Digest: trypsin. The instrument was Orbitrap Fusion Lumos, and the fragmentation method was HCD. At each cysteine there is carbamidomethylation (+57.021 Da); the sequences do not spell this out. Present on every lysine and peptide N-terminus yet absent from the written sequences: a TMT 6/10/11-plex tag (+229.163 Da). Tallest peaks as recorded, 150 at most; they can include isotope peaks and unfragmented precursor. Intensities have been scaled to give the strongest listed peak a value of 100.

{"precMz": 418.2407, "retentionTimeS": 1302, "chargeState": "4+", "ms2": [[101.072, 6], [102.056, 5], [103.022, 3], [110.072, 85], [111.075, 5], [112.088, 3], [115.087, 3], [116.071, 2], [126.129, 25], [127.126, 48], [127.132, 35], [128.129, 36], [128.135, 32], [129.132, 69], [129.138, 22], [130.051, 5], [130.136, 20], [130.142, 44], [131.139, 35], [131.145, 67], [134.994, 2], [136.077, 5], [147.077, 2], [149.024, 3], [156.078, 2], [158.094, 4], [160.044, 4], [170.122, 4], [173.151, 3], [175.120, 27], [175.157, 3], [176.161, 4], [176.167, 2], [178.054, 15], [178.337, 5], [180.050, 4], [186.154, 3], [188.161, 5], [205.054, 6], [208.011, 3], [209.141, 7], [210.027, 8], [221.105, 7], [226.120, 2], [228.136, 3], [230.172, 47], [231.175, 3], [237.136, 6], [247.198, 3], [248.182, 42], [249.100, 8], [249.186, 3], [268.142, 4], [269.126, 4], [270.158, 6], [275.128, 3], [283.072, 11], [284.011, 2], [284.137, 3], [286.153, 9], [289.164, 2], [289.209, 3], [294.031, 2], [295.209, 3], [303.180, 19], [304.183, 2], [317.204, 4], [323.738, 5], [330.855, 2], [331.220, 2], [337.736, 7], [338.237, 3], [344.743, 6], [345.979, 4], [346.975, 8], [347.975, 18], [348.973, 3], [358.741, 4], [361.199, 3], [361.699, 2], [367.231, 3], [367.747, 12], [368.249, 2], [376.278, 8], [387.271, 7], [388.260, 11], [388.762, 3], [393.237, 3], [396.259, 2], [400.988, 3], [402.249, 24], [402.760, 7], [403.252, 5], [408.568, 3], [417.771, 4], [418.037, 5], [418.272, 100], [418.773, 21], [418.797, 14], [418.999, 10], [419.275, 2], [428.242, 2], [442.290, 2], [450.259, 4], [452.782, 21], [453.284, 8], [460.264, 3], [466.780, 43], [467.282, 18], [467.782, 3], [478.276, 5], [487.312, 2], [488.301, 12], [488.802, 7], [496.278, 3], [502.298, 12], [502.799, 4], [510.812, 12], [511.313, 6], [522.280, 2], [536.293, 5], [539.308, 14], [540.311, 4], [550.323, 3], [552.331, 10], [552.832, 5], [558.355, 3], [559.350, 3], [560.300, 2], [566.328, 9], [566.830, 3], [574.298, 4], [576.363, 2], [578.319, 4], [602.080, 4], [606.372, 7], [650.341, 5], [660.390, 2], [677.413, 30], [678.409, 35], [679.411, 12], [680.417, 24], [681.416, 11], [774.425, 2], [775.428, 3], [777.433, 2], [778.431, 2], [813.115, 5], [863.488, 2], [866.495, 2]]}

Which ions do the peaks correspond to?
mz,ion
175.120,y1
303.180,y2
402.249,y3
539.308,y4
270.158,y4 2+
317.204,b1
337.736,b2 2+
466.780,b4 2+
502.298,b5 2+
566.328,b6 2+
158.094,y1-NH3
286.153,y2-NH3
522.280,y4-NH3
650.341,y5-NH3
289.209,a1
101.072,imm. Q
102.056,imm. E
110.072,imm. H
112.088,imm. R-NH3
230.172,tag ion
126.129,tag reporter
127.126,tag reporter
127.132,tag reporter
128.129,tag reporter
128.135,tag reporter
129.132,tag reporter
129.138,tag reporter
130.136,tag reporter
130.142,tag reporter
131.139,tag reporter
131.145,tag reporter
111.075,imm. H iso1
231.175,tag ion iso1
304.183,y2 iso1
338.237,b2 2+ iso1
403.252,y3 iso1
467.282,b4 2+ iso1
467.782,b4 2+ iso2
502.799,b5 2+ iso1
540.311,y4 iso1
566.830,b6 2+ iso1

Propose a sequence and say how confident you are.
#1 SKEEAQHVQR - near certain, 99%